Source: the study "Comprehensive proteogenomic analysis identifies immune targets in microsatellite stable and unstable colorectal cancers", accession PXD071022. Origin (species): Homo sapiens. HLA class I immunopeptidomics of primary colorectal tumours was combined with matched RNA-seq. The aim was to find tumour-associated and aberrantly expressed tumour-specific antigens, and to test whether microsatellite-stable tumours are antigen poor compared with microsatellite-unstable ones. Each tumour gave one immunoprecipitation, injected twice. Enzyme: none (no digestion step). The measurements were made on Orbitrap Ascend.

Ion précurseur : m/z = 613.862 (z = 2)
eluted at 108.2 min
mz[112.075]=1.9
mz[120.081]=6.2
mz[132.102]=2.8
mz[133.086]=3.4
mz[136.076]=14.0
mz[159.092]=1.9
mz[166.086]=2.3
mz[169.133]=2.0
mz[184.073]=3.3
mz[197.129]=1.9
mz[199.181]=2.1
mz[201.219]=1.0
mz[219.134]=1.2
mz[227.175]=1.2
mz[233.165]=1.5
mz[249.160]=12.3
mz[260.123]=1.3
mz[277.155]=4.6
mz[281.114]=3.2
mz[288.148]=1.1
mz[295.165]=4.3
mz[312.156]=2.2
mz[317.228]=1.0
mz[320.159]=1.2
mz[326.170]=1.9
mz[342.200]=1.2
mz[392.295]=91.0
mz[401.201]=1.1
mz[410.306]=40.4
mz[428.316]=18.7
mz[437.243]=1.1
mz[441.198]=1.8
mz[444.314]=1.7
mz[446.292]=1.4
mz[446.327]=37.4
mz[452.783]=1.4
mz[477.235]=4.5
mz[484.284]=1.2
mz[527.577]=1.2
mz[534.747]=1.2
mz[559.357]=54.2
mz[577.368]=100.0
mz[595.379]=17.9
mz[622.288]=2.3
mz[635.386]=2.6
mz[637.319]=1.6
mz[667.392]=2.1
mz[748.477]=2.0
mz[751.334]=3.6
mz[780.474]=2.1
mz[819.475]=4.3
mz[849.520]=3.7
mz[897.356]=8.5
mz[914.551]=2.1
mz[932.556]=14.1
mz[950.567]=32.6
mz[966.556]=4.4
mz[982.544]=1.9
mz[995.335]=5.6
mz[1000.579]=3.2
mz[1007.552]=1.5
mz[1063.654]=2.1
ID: YLTTLRALYL - 0.99
Modifications: none
Cleavages seen: 8 of 9
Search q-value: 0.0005
Protein's organism: Homo sapiens
Order not fixed by the main ion series: R6-A7
Annotated peaks:
132.102 y1
136.076 Imm-Y
249.160 a2
277.155 b2
295.165 y2
635.386 y5
748.477 y6
819.475 b7
849.520 y7
914.551 b8-H2O
932.556 b8
950.567 y8
1063.654 y9